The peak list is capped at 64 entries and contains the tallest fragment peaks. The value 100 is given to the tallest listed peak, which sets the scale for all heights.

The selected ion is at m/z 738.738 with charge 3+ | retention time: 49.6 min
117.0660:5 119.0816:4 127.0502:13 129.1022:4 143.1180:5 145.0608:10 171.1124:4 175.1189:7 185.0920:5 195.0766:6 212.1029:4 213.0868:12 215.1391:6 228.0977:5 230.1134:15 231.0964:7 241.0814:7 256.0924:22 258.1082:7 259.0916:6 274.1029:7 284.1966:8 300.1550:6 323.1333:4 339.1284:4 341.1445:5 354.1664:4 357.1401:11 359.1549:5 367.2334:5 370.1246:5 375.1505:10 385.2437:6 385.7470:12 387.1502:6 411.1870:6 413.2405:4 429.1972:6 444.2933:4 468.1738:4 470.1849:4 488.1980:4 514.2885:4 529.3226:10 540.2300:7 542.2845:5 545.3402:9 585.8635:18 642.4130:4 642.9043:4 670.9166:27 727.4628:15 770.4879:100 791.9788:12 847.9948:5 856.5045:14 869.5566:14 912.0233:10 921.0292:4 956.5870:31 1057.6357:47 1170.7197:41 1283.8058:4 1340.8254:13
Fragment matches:
a2	117.07
b2-H2O	127.05
int. LG-CO	143.12
b2	145.06
int. LG	171.11
y1	175.12
int. TQ-H2O	212.10
int. ET-H2O	213.09
int. LT	215.14
int. TQ	230.11
int. ET	231.10
int. EE-H2O	241.08
b3-H2O	256.09
int. QE	258.11
int. EE	259.09
b3	274.10
int. LGI	284.20
int. ELG	300.16
int. ETQ-H2O	341.14
b4-H2O	357.14
int. ETQ	359.15
b4	375.15
int. GILT	385.24
y7++	385.75
int. QEE	387.15
int. ELGI	413.24
int. EELG	429.20
y4	444.29
int. ETQE	488.20
y10++	529.32
y5	545.34
y11++	585.86
y13++	670.92
y14++	727.46
y7	770.49
y15++	791.98
y16-NH3++	847.99
y16++	856.50
y8	869.56
y17-NH3++	912.02
y9	956.59
y10	1057.64
y11	1170.72
y12	1283.81
y13	1340.83
Sequences that fit:
1) GSETQEELGILTSVPKTLGVR (99%)
Modifications: none
Explained intensity: 87%
Bonds covered: 16 of 20
Residues the ladder does not order: G1-S2, P15-K16, L18-V20

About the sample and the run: Sample conditions: run type: standard. Fragmentation type: HCD. No biological sample was used; the peptides were synthesised.